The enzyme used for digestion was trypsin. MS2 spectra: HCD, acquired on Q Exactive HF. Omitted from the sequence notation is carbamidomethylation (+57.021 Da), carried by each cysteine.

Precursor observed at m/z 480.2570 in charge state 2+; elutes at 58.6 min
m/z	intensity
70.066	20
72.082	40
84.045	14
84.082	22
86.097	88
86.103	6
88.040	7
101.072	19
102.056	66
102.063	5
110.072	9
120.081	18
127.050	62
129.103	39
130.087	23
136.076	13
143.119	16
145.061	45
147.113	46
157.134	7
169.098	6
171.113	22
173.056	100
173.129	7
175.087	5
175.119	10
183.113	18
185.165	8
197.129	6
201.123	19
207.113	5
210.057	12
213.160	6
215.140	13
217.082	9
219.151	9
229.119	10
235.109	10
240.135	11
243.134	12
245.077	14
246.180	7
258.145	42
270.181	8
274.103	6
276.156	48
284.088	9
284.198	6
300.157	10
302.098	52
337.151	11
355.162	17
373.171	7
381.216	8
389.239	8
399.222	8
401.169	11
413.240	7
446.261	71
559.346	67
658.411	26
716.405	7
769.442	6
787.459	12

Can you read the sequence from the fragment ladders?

Taking the precursor at m/z 480.2570 with its charge of 2+, we get a neutral mass of 958.499 Da.

y ions in order from the C-terminus, measured from water plus a proton (19.018):
y1 147.113: +128.095 = K
y2 276.156: +129.043 = E
y3 389.239: +113.083 = L/I
y4 446.261: +57.022 = G
y5 559.346: +113.085 = L/I
y6 658.411: +99.065 = V
y7 787.459: +129.048 = E
From the end of the y ladder to the whole peptide (MH+): 172.05 = possibly D + G (order not shown)

In the b series, reading runs from the N-terminus and begins at a proton (1.007):
b2 173.056: +172.049 = possibly D + G (order not shown)
b3 302.098: +129.042 = E
b4 401.169: +99.071 = V

Together the steps give (172.049 Da)EVLGLEK, with each open stretch written as its mass. I and L are not distinguished.

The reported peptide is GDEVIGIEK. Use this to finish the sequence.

The gap of 172.049 is GD, calculated 172.048.
The peptide's calculated mass is 958.497 Da.

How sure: 0.99
Fragment annotation: 72.08 V immonium, 84.05 E-18 immonium, 84.08 K-17 immonium, 86.10 L/I immonium, 88.04 D immonium, 102.06 E immonium, 129.10 y1-18, 130.09 y1-17, 143.12 int. IG-28, 145.06 a2, 147.11 y1, 171.11 int. IG, 173.06 b2, 185.17 int. VI-28, 201.12 int. EV-28, 213.16 int. VI, 215.14 int. IE-28, 217.08 int. DE-28, 229.12 int. EV, 243.13 int. IE, 245.08 int. DE, 258.15 y2-18, 270.18 int. VIG, 274.10 a3, 276.16 y2, 284.09 b3-18, 284.20 int. IGI, 300.16 int. GIE, 302.10 b3, 373.17 a4, 389.24 y3, 399.22 int. EVIG, 401.17 b4, 413.24 int. IGIE, 446.26 y4, 559.35 y5, 658.41 y6, 769.44 y7-18, 787.46 y7